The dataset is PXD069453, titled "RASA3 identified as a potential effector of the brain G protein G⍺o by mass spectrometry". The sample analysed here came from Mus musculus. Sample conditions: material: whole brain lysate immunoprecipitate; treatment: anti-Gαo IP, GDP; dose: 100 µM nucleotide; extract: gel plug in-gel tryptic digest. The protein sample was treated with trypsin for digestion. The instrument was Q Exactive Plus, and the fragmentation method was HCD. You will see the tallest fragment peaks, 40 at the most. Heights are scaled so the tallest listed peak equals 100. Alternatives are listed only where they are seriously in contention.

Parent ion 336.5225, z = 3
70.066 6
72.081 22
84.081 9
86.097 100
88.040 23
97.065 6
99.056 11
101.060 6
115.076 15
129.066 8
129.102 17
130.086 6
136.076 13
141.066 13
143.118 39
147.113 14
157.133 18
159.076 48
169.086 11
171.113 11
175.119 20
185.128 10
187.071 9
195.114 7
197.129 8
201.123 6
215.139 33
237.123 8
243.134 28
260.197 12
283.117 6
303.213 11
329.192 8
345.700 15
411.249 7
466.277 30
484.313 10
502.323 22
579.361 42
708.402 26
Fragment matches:
K-NH3 immonium 84.081
L/I immonium 86.097
a1 88.040
Y immonium 136.076
int(AL-CO) 157.133
a2 159.076
y1 175.119
int(AL) 185.128
b2 187.071
int(LE-CO) 215.139
int(LE) 243.134
y2 303.213
y5-H2O 2+ 345.700
y6 2+ 411.249
y3 466.277
y4 579.361
y5 708.402
First choice: DALEIYKR
Confidence: near certain
PTMs: none; Calculated monoisotopic mass: 1006.5447 Da; Precursor error: +0.9 ppm; Matched intensity: 62%; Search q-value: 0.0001; Source protein: Clathrin coat assembly protein AP180 (Snap91, Q61548); Position in protein: 232-239; Precursor neutral mass: 1006.546 Da